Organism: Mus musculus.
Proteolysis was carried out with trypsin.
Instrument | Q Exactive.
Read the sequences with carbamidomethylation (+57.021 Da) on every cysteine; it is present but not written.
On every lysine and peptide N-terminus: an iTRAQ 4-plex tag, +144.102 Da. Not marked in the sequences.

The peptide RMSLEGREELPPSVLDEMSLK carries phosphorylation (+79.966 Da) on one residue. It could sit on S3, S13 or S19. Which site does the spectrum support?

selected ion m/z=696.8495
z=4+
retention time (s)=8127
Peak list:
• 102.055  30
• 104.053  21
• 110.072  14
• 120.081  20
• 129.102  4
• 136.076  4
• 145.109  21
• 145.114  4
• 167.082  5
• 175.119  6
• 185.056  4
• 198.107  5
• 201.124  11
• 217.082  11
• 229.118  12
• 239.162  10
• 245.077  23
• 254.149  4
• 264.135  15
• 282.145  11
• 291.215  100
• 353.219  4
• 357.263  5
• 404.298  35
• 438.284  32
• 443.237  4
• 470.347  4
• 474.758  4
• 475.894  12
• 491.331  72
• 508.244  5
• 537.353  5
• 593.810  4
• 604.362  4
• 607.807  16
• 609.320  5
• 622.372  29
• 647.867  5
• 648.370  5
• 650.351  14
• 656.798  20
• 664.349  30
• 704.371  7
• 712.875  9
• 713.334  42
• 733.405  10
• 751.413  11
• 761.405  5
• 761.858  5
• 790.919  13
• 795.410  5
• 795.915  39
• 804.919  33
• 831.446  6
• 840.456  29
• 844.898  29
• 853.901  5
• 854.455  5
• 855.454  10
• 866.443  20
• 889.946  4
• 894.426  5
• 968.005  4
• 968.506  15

Placement on S3 fits b10(3+) at 475.894, b9(2+) at 656.798 and b10(2+) at 713.334; placement on S13 does not. The signal assigned to y3 at 491.331, y4 at 622.372 and b10(2+) at 713.334 is compatible with S3 and not with S19. The peptide is RMS[Phospho]LEGREELPPSVLDEMSLK, with the modification on S3.

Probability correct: 0.90
Peak annotations: 102.055 = immonium E, 104.053 = immonium M, 145.109 = whole tag, 201.124 = int SL, 217.082 = int DE-CO, 229.118 = int LD, 245.077 = int DE, 264.135 = int PPS-H2O, 282.145 = int PPS, 291.215 = y1, 404.298 = y2, 475.894 = b10(3+), 491.331 = y3, 508.244 = b11(3+), 604.362 = y4-H2O, 607.807 = b9-H3PO4(2+), 609.320 = int PPSVLD, 622.372 = y4, 656.798 = b9(2+), 664.349 = b10-H3PO4(2+), 712.875 = b11-H3PO4(2+), 713.334 = b10(2+), 733.405 = y5-H2O, 751.413 = y5, 761.405 = b12-H3PO4(2+), 761.858 = b11(2+), 804.919 = b13-H3PO4(2+), 844.898 = b13-H2O(2+), 853.901 = b13(2+), 854.455 = b14-H3PO4(2+), 866.443 = y6, 968.506 = b16-H3PO4(2+)